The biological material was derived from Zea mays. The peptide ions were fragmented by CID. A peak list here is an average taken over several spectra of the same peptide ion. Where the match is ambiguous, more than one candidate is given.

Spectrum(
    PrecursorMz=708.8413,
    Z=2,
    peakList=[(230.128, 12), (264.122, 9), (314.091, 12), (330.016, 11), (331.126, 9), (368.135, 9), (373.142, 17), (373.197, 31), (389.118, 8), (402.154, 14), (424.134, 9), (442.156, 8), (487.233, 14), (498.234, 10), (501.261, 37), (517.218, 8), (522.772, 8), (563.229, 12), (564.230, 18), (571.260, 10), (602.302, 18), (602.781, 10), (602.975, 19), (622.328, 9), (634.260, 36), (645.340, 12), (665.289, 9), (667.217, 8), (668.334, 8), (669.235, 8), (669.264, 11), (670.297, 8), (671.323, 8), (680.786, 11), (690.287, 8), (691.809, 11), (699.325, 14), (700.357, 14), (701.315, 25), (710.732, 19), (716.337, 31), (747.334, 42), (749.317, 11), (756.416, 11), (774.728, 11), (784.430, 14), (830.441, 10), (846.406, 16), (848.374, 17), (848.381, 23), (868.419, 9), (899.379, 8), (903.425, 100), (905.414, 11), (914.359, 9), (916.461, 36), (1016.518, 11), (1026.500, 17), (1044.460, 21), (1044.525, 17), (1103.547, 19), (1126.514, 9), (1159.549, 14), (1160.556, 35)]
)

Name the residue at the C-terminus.
K = lysine.

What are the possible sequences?
AWDQSLNTQPEK [almost certain, 99%]

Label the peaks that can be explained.
230.128 a2 | 331.126 int DQS | 373.142 b3 | 373.197 y3 | 501.261 y4 | 522.772 y9^2+ | 571.260 y10-H2O^2+ | 602.302 y5 | 699.325 y6-NH3 | 701.315 b6 | 716.337 y6 | 899.379 b8-NH3 | 916.461 y8 | 1026.500 y9-H2O | 1044.460 b9 | 1044.525 y9 | 1159.549 y10